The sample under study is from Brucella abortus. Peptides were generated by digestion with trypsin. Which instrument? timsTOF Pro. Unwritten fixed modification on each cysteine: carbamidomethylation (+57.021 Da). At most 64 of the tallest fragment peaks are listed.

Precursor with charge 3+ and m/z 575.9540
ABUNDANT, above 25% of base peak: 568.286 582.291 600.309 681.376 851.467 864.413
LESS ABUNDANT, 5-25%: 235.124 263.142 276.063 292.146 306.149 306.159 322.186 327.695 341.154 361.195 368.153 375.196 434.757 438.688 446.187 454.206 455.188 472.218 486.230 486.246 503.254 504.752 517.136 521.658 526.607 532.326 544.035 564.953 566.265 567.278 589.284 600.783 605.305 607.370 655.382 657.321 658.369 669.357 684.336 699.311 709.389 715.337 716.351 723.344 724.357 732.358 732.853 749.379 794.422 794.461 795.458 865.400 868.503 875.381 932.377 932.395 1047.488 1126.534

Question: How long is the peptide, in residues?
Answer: 15 amino acid residues.

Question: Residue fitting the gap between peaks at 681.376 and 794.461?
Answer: Taking the difference yields 113.085, in agreement with leucine or isoleucine (L/I), residue mass 113.084.

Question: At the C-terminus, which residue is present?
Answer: It is lysine (K).

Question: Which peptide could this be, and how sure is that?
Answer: VYPHAILGCDPQNNK (confidence 99%)

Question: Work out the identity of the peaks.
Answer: 263.142 is b2; 276.063 is CD internal; 292.146 is y5-NH3++; 306.159 is PHA internal; 322.186 is HAI internal; 375.196 is y3; 454.206 is PQNN internal; 455.188 is DPQN internal; 486.230 is y4-NH3; 503.254 is y4; 532.326 is PHAIL internal; 568.286 is b5; 600.309 is y5; 681.376 is b6; 715.337 is y6; 723.344 is y13-H2O++; 724.357 is b13-H2O++; 732.358 is y13++; 732.853 is y13++ 13C; 794.461 is b7; 851.467 is b8; 875.381 is y7; 932.395 is y8; 1126.534 is b10

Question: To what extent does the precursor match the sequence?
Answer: Using the theoretical m/z of 575.9508, one obtains an error of +5.6 ppm.

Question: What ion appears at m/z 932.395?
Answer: The m/z 932.395 peak is y8, meaning the last 8 residues (GCDPQNNK), charge 1+.